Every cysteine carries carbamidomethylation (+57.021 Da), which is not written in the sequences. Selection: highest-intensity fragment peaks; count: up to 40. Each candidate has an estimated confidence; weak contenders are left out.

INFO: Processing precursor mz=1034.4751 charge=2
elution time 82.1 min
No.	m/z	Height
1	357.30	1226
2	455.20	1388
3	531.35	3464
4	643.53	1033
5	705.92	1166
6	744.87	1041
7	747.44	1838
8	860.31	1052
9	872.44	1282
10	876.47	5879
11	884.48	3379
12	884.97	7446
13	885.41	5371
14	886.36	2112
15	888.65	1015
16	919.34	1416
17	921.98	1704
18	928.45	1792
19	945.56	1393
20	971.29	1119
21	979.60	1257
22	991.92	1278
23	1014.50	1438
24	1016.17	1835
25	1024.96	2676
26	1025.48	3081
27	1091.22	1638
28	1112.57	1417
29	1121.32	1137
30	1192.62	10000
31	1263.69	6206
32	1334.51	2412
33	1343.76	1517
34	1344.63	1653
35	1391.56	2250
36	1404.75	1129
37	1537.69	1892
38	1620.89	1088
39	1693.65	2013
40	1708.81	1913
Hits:
1. IVFDDSGAACGVESEGVEVK 99%
Modifications: only the fixed ones
Formula: C87H138N22O34S
Calculated mass: 2066.9467 Da
Precursor mass error: -5.3 ppm
Matched intensity: 46%
Cleavages seen: 8 of 19
Residues the ladder does not order: I1-V2, D4-S6, G7-A8, C10-E13, S14-E15, G16-V17, E18-K20
Peak labels: y_5 531.35, y_7 +SE 747.44, y_11 1192.62, y_12 +A 1263.69, y_14 +GA 1391.56, y_17 +DDS 1708.81, y_18(2+) +F 928.45, b_15 1537.69, b_17 +GV 1693.65, y_3-H2O 357.30, y_10-H2O 1014.50, y_8 or b_9 876.47, precursor-H2O(2+) 1025.48

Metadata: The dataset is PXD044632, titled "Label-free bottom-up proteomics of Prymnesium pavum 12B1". The sample comes from Prymnesium parvum. Sample details: strain: 12B1; material: lyophilized cell pellet; extract: tryptic peptides (urea/SDS lysate). The protease here was trypsin. The instrument was Orbitrap Fusion, and the fragmentation method was CID. Fragment masses are of low resolution, good to about 0.5 m/z.